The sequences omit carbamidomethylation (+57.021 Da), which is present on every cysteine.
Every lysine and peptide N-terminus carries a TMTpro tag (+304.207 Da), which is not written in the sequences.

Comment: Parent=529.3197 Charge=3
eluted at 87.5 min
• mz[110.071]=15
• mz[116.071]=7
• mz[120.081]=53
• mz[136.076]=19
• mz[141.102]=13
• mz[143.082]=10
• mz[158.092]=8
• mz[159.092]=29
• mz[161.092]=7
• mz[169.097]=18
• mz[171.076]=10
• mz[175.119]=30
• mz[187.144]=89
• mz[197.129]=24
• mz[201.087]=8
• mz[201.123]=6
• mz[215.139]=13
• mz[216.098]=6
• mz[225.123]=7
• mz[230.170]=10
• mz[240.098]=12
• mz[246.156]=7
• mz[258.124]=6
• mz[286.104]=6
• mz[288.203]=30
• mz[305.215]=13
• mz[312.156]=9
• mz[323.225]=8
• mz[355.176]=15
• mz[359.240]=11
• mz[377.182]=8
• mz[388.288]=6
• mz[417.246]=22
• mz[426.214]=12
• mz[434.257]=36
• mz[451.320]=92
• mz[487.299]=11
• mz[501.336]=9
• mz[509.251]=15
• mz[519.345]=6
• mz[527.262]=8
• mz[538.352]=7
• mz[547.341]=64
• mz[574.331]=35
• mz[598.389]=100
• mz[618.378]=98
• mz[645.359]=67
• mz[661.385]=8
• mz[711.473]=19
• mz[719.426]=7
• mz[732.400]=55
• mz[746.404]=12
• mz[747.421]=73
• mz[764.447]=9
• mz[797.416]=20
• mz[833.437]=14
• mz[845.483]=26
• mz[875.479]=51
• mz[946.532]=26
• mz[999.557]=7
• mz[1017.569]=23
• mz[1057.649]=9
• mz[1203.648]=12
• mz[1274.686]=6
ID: ELAEQLFK
Confidence: 0.99
Alternatives: none found
PTMs: only the fixed ones
Elemental formula: C61[13C]14H122N12[15N]4O20
Monoisotopic mass: 1584.9372 Da
Order taken from the database: none
Assigned peaks: 120.081: immonium F, 201.087: int(AE), 305.215: tag ion, 434.257: b1, 451.320: y1, 519.345: a2, 547.341: b2, 598.389: y2, 618.378: b3, 711.473: y3, 719.426: a4, 747.421: b4, 875.479: b5

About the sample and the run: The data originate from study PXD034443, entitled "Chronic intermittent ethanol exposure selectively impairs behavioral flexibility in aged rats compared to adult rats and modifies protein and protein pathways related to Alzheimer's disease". The sample was sourced from Rattus norvegicus. Experimental condition: material: hippocampus; time: young adult (8 weeks old at start); tmt mix: ethanol gavage and water gavage rats; fraction: 5. Protease for the digest: trypsin. Mass spectrometer used: Q Exactive HF.